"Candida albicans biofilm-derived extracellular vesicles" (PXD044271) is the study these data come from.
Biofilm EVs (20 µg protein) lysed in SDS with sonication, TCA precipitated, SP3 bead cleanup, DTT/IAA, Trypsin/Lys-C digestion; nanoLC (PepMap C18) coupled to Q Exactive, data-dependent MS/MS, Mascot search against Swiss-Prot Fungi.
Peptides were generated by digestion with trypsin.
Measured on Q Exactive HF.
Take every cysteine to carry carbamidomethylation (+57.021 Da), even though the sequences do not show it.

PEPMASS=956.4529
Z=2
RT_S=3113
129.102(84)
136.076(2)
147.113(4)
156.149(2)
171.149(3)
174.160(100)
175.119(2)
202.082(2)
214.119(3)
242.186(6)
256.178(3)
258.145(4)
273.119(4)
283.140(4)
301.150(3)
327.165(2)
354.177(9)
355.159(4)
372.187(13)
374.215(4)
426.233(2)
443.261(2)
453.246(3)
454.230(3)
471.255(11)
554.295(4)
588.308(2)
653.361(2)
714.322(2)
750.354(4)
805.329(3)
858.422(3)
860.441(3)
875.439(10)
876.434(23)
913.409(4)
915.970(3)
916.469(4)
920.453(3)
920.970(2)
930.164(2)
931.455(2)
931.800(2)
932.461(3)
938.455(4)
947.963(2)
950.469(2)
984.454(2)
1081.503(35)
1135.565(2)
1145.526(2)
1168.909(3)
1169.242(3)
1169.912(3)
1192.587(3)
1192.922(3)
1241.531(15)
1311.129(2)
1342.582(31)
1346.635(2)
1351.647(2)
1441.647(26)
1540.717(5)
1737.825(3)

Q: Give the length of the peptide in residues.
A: A total of 17 residues.

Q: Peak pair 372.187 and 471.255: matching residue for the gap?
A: The two peaks differ by 99.068; this matches valine (V), residue mass 99.068.

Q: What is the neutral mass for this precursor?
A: 1910.891 Da, i.e. (m/z − 1.00728) × 2.

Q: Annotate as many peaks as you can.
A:
175.119	y1
374.215	y3
750.354	y6
913.409	y7
984.454	y8
1081.503	y9
1241.531	y10
1342.582	y11
1441.647	y12
1540.717	y13
214.119	b2
301.150	b3
372.187	b4
471.255	b5
283.140	b3-H2O
354.177	b4-H2O
355.159	b4-NH3
453.246	b5-H2O
454.230	b5-NH3
653.361	b7-H2O
1145.526	b11-NH3
443.261	a5
258.145	SAV internal
273.119	NSA internal
136.076	imm Y

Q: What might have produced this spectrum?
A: VNSAVVTCPAYFNDAQR
ID confidence: 0.99